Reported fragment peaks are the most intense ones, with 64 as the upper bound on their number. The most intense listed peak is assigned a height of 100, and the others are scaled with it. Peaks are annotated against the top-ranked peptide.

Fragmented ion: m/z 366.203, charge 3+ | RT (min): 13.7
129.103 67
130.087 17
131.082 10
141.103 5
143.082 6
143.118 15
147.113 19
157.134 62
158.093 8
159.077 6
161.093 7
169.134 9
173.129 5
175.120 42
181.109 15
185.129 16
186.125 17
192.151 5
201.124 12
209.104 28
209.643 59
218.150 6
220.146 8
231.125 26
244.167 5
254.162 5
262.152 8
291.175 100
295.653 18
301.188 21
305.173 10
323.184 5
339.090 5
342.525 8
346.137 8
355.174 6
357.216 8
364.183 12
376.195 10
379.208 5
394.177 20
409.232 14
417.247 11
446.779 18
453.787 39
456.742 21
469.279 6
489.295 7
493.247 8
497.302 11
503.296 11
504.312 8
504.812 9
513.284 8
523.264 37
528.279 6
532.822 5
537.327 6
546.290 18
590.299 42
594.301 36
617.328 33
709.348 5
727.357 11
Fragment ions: 147.113 = y1, 394.177 = y3, 493.247 = y4, 590.299 = y5, 295.653 = y5++, 727.357 = y6, 364.183 = y6++, 456.742 = y8++, 513.284 = y9++, 342.525 = y9+++, 185.129 = b2, 129.103 = y1-H2O, 130.087 = y1-NH3, 709.348 = y6-H2O, 355.174 = y6-H2O++, 489.295 = b5-H2O, 157.134 = a2, 323.184 = internal GKH
Rank 1: ALGKHPVSC[+57.0215]K 99%
PTMs: carbamidomethylation on C9; Matched intensity: 32%; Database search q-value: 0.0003; Neutral mass: 1095.587 Da; Order taken from the database: G3-K4, S8-C9

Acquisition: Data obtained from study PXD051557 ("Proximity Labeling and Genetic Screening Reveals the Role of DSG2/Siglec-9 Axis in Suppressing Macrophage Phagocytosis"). The origin of the sample is Homo sapiens. The sample: strain: A375 melanoma cell line; material: cells; extract: streptavidin enrichment of biotinylated proteins. The peptides come from proteins digested with trypsin. Acquisition details: instrument Q Exactive, fragmentation HCD.